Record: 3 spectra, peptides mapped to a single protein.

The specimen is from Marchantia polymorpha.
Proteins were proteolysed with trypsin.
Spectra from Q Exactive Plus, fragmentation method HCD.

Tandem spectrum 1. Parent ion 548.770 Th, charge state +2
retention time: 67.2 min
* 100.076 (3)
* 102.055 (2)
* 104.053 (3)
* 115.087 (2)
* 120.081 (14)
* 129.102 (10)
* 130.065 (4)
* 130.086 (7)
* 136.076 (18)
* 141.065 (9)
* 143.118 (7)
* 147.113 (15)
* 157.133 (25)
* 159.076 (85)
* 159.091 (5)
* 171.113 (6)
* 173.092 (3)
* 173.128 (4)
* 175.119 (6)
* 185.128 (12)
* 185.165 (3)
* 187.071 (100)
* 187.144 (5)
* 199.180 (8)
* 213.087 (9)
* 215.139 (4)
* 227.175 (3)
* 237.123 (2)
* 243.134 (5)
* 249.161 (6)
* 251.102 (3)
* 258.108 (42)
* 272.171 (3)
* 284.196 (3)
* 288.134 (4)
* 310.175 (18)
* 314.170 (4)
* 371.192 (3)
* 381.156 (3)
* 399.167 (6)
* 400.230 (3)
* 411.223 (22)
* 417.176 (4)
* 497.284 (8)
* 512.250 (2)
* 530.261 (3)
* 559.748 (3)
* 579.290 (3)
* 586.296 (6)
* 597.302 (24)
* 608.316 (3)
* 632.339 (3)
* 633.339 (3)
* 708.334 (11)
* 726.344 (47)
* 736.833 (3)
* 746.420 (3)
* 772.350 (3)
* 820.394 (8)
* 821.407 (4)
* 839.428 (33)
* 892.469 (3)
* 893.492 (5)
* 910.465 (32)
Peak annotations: 147.113 y1 +K, 310.175 y2 +Y, 411.223 y3 +T, 597.302 y4 +W, 726.344 y5 +E, 839.428 y6 +I, 910.465 y7 +A, 187.071 b2 +DA, 258.108 b3 +A, 371.192 b4 +I, 129.102 y1-H2O, 130.086 y1-NH3, 579.290 y4-H2O, 708.334 y5-H2O, 159.076 a2, 157.133 internal AI-CO, 185.128 internal AI, 215.139 internal IE-CO, 243.134 internal IE, 288.134 internal WT, 314.170 internal AIE, 399.167 internal EWT-H2O, 417.176 internal EWT, 530.261 internal IEWT, 102.055 immonium E, 136.076 immonium Y, 159.091 immonium W
Candidate peptides:
- DAAIEWTYK, high, 99%

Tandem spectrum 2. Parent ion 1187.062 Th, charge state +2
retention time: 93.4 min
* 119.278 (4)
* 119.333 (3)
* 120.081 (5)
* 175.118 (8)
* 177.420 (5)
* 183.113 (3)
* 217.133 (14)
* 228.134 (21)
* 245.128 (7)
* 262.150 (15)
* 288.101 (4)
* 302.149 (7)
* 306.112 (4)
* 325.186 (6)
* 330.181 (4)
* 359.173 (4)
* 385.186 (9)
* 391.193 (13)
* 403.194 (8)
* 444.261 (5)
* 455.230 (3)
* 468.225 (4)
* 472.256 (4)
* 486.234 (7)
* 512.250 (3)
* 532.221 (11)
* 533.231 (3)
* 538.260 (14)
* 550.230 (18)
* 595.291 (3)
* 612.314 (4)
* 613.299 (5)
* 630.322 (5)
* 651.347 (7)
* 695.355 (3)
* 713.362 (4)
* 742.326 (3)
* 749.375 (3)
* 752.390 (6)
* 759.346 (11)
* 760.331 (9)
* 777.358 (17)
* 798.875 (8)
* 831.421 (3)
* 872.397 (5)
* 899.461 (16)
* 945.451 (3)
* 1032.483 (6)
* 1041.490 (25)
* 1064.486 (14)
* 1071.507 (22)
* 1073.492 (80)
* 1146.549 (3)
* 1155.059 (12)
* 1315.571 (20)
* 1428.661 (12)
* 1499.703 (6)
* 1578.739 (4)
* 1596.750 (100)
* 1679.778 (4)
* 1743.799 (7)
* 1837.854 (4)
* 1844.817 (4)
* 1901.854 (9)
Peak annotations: 175.118 y1 +R, 262.150 y2 +S, 391.193 y3 +E, 538.260 y4 +F, 651.347 y5 +L, 752.390 y6 +T, 899.461 y7 +F, 1071.507 y9 +GD, 1315.571 y11 +ED, 1428.661 y12 +L, 1499.703 y13 +A, 1596.750 y14 +P, 798.875 y14²⁺, 1743.799 y15 +M(ox), 872.397 y15²⁺, 1844.817 y16 +T, 1901.854 y17 +G, 1073.492 y19²⁺ +PF, 228.134 b2 +LN, 325.186 b3 +P, 472.256 b4 +F, 630.322 b6 +GT, 777.358 b7 +M(ox), 945.451 b9 +PA, 1578.739 y14-H2O, 1679.778 y15-CH4SO, 1837.854 y17-CH4SO, 1041.490 y19-CH4SO²⁺, 1064.486 y19-H2O²⁺, 455.230 b4-NH3, 512.250 b5-NH3, 612.314 b6-H2O, 613.299 b6-NH3, 713.362 b7-CH4SO, 759.346 b7-H2O, 760.331 b7-NH3, 444.261 a4, 1155.059 precursor-CH4SO²⁺, 217.133 internal PF-CO, 245.128 internal PF, 288.101 internal GTM(ox)-H2O, 302.149 internal PFG, 306.112 internal GTM(ox), 359.173 internal NPF, 403.194 internal PFGT, 550.230 internal PFGTM(ox), 120.081 immonium F
Candidate peptides:
- LNPFGTM(ox)PALEDGDFTLFESR, high, 98%

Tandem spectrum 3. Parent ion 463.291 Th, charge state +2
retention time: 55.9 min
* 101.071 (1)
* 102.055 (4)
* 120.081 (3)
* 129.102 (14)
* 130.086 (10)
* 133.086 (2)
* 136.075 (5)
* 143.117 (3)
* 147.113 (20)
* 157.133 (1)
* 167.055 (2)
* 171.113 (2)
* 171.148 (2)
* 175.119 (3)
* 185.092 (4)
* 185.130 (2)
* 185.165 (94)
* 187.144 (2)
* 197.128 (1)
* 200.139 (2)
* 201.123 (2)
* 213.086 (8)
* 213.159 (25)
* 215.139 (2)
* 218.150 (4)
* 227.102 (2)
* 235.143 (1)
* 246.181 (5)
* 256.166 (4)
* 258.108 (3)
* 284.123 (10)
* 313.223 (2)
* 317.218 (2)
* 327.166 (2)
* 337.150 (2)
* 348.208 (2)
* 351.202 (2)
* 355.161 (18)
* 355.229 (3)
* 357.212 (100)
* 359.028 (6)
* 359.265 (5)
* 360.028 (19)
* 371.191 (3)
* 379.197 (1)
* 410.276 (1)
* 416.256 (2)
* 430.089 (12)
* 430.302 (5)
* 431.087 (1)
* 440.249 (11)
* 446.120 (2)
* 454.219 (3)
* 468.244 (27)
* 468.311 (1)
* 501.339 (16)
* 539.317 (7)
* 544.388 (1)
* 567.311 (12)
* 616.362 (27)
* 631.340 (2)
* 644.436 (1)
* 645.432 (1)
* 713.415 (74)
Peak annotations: 147.113 y1 +K, 246.181 y2 +V, 359.265 y3 +L, 430.302 y4 +A, 501.339 y5 +A, 616.362 y6 +D, 713.415 y7 +P, 357.212 y7²⁺, 213.159 b2 +LV, 567.311 b6, 129.102 y1-H2O, 130.086 y1-NH3, 348.208 y7-H2O²⁺, 185.165 a2, 539.317 a6, 157.133 internal AL-CO, 185.092 internal PD-CO, 185.130 internal AL, 197.128 internal VP, 213.086 internal PD, 256.166 internal AAL, 258.108 internal DAA, 284.123 internal PDA, 355.161 internal PDAA, 371.191 internal DAAL, 468.244 internal PDAAL
Candidate peptides:
- LVPDAALVK, high, 99%

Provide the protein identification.
glutathione transferase (AXG93_2752s2040, A0A176VTQ0).

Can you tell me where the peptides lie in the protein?
LNPFGTMPALEDGDFTLFESR (47-67), DAAIEWTYK (114-122), LVPDAALVK (123-131).

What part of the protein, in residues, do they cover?
Coverage by residue: 39 of 222 (18%).